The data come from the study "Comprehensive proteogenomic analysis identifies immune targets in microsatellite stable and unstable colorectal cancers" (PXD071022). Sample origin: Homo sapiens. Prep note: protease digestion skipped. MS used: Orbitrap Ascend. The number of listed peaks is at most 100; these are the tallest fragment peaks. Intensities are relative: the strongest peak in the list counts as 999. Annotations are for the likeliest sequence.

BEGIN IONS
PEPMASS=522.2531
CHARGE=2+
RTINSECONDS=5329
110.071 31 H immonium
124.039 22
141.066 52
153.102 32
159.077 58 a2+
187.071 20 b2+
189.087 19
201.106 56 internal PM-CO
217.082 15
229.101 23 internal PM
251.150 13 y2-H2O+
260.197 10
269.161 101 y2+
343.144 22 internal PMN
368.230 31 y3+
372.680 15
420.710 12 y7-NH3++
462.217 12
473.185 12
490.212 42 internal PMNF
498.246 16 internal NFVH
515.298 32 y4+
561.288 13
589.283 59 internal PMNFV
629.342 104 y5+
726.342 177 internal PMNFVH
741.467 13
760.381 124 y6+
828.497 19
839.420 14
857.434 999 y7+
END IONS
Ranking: {"GEPMNFVHL": 0.99}
Modified residues: none
Formula: C47H70N12O13S
Calculated monoisotopic mass: 1042.4906 Da
Precursor mass error: +1.0 ppm
Explained intensity: 88%
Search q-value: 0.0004
From protein: CDC42 small effector protein 1 (CDC42SE1, Q9NRR8)
Location: 31-39
Protein's organism: Homo sapiens
Neutral mass: 1042.492 Da
Residues whose order the peaks leave open: G1-E2, H8-L9